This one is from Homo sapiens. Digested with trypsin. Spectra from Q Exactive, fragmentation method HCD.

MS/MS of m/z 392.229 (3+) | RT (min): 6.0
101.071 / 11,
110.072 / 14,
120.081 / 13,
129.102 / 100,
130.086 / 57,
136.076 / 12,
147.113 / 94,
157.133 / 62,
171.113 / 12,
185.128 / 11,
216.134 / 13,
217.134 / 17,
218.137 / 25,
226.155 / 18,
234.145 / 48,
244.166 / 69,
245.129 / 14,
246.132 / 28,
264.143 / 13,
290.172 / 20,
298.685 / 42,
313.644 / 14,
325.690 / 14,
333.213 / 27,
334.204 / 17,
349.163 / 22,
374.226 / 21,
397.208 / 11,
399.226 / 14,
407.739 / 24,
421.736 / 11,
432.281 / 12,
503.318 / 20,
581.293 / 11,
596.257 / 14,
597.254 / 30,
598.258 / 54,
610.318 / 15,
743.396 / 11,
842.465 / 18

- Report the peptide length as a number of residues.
  10 residues in total.

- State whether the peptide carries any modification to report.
  No, none to report.

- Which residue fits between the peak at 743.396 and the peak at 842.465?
  gap=99.069; residue=valine (V); residue mass=99.068

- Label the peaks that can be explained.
  y1-H2O at 129.102; y1 at 147.113; y1-NH3 at 130.086; y2 at 234.145; y3 at 333.213; y5 at 503.318; b7 at 842.465; y2-H2O at 216.134; y4 at 432.281; b7++ at 421.736; b6 at 743.396; imm Q at 101.071

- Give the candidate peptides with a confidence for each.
  RKQQMAVVSK, 99%

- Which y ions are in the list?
  y1, y2, y3, y4 and y5.